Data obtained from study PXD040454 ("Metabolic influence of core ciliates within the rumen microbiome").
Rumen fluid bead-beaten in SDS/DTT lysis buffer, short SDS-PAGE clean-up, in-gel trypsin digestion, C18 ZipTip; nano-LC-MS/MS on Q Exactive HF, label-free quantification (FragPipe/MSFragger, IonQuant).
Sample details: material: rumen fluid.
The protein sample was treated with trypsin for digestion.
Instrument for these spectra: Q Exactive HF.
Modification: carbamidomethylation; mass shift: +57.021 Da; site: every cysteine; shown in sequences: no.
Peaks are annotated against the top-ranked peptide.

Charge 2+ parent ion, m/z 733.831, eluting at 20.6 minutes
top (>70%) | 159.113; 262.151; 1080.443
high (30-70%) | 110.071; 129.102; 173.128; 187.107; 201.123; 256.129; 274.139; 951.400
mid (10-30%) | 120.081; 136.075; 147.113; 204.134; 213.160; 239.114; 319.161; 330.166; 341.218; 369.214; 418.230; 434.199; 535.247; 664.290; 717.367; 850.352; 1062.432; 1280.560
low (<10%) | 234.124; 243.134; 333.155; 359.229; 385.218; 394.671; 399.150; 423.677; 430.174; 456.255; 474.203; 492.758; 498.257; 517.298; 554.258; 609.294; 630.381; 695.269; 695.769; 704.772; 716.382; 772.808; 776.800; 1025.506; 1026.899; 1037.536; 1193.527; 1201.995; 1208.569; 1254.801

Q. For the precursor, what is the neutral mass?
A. Neutral mass: 1465.647 Da; formula: (m/z − 1.00728) × 2.

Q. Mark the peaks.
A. 262.15 y2, 434.20 y4, 535.25 y5, 664.29 y6, 850.35 y8, 951.40 y9, 1080.44 y10, 1193.53 y11, 1280.56 y12, 187.11 b2, 274.14 b3, 1062.43 y10-H2O, 256.13 b3-H2O, 369.21 b4-H2O, 498.26 b5-H2O, 159.11 a2, 173.13 internal SI-CO, 201.12 internal SI, 243.13 internal IE, 330.17 internal SIE

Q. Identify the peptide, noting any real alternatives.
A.
- SVSIETDAETGDSR	0.99

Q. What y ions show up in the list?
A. y2, y4, y5, y6, y8, y9, y10, y11 and y12.

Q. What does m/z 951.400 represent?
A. That's y9 at m/z 951.400, in other words the last 9 residues (TDAETGDSR), charge 1+.

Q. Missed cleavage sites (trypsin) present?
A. Missed cleavages: none.

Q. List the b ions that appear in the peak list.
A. b2 and b3.